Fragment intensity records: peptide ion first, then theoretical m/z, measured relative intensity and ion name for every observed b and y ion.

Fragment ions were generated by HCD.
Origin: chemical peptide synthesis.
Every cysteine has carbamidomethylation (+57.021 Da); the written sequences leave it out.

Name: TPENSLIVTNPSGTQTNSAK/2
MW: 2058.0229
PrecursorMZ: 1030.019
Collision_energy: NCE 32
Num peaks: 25
147.11 3 y1
199.11 13 b2
218.15 4 y2
305.18 7 y3
328.15 11 b3
419.22 9 y4
442.19 13 b4
520.27 18 y5
529.23 19 b5
642.31 22 b6
648.33 12 y6
709.37 1 y14++
749.38 7 y7
755.39 16 b7
806.40 17 y8
854.46 7 b8
893.43 8 y9
990.49 100 y10
1104.53 25 y11
1205.58 50 y12
1304.64 48 y13
1417.73 26 y14
1530.81 8 y15
1617.84 4 y16
1860.93 1 y18

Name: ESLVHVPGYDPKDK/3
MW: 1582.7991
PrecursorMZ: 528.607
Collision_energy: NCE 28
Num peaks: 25
147.11 10 y1
217.08 7 b2
244.15 100 y4++
262.14 8 y2
301.66 7 y5++
330.17 3 b3
383.19 4 y6++
390.23 5 y3
460.23 63 y8++
487.29 75 y4
509.76 9 y9++
566.29 13 b5
578.29 18 y10++
602.31 16 y5
627.83 9 y11++
661.84 1 b12++
665.36 14 b6
684.37 13 y12++
719.35 8 b13++
727.89 10 y13++
765.38 6 y6
822.40 15 y7
919.45 50 y8
1018.52 4 y9
1097.53 3 b10

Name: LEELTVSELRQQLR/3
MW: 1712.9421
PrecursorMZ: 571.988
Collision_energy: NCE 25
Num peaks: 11
243.13 28 b2
372.18 9 b3
407.26 2 y6++
471.78 1 y7++
485.26 2 b4
515.29 9 y8++
564.83 12 y9++
615.35 34 y10++
671.89 28 y11++
736.41 100 y12++
800.94 25 y13++

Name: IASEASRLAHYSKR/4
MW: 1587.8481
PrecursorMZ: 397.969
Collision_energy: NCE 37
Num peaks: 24
175.12 94 y1
185.13 11 b2
277.16 4 y4++
303.21 10 y2
345.69 16 y5++
346.19 6 b10+++
373.21 13 y9+++
381.21 3 y6++
390.25 45 y3
396.89 3 y10+++
437.75 4 y7++
439.91 1 y11+++
468.92 7 y12+++
515.80 5 y8++
553.31 76 y4
559.31 25 y9++
594.83 100 y10++
659.35 53 y11++
690.37 28 y5
702.87 52 y12++
707.88 5 b13++
715.37 26 b7
761.41 20 y6
874.49 15 y7

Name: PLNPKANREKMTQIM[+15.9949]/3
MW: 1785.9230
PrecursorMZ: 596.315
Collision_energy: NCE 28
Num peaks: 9
166.05 75 y1
211.14 50 b2
279.14 25 y2
325.19 50 b3
731.88 83 y12++
754.90 50 b13++
788.90 100 y13++
811.45 67 b14++
845.44 33 y14++

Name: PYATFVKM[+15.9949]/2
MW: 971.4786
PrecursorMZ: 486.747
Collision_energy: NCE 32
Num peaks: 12
166.05 100 y1
261.12 64 b2
294.15 88 y2
332.16 33 b3
393.22 31 y3
433.21 11 b4
540.29 18 y4
580.28 14 b5
641.33 21 y5
679.34 7 b6
712.37 47 y6
875.43 28 y7

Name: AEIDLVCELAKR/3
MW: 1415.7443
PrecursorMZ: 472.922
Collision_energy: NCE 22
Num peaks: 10
201.09 28 b2
314.17 2 b3
388.71 3 y6++
429.20 2 b4
438.24 8 y7++
494.78 12 y8++
552.30 46 y9++
608.84 100 y10++
673.36 9 y11++
776.41 3 y6